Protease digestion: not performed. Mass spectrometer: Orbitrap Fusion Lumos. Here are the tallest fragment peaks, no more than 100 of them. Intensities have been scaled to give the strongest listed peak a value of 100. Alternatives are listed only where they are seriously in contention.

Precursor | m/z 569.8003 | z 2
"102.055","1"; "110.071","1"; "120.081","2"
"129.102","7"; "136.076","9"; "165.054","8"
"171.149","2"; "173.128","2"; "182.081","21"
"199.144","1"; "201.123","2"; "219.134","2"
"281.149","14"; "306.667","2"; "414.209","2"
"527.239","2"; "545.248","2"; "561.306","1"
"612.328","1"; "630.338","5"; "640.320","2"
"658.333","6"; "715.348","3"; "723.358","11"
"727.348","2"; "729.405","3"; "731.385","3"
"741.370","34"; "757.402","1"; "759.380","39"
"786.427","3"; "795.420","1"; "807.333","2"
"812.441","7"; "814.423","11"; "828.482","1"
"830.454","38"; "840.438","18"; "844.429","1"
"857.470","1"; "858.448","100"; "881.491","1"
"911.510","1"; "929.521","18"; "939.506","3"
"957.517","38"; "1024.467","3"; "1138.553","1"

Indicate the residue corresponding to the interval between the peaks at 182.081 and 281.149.
The spacing comes out at 99.068. That corresponds to valine (V), residue mass 99.068.

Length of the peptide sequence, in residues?
Its length is 9 residues.

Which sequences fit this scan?
EQRMITVVY
Est. probability: 0.99
Alternative assignments: none in contention

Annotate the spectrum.
mz,ion
102.06,a1
136.08,imm(Y)
171.15,internal-VV-CO
173.13,internal-TV-CO
182.08,y1
199.14,internal-VV
201.12,internal-TV
281.15,y2
414.21,b3
527.24,b4-H2O
545.25,b4
630.34,a5
640.32,b5-H2O
658.33,b5
731.39,a6
741.37,b6-H2O
759.38,b6
830.45,a7
840.44,b7-H2O
858.45,b7
881.49,y7
929.52,a8
939.51,b8-H2O
957.52,b8

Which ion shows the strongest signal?
Ion b7 is the peak at m/z 858.448: the first 7 residues (EQRMITV), charge 1+.

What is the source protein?
1-phosphatidylinositol 4,5-bisphosphate phosphodiesterase beta-1 (PLCB1, Q9NQ66, Homo sapiens), residues 99 to 107.